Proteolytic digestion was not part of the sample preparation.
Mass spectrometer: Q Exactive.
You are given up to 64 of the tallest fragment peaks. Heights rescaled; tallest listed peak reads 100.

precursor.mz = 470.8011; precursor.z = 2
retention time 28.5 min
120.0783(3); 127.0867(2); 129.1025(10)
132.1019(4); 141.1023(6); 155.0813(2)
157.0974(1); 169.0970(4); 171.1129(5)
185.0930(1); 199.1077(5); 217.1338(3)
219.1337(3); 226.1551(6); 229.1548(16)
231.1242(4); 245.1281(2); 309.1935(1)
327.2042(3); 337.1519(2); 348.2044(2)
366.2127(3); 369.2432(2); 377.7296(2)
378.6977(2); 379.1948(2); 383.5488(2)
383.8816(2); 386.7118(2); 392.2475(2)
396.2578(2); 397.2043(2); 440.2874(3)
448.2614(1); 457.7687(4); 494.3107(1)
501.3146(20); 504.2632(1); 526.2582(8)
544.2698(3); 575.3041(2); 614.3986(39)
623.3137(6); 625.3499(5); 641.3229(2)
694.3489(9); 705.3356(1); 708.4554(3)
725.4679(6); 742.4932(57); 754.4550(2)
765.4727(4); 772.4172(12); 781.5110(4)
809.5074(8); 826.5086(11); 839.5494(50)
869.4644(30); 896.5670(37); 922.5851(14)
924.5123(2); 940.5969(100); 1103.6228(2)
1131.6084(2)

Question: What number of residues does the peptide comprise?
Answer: Length: 9 residues.

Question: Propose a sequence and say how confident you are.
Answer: TPKLGRGVL
Conf.: 99%
Other possibilities: nothing close

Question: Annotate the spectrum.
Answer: p at 940.5969, y_7 at 742.4932, y_8 at 839.5494, y_6 at 614.3986, y_5 at 501.3146, b_8 at 809.5074, y_7-NH3 at 725.4679, a_2 at 171.1129, b_2 at 199.1077, y_1 at 132.1019, b_4 at 440.2874, b_3 at 327.2042, internal PKLG at 396.2578, b_3-H2O at 309.1935

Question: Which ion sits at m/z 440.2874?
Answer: The identity of the m/z 440.2874 peak is b_4: the first 4 residues (TPKL), charge 1+.

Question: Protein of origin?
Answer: Protein MCM10 homolog (MCM10, Q7L590), residues 625 to 633.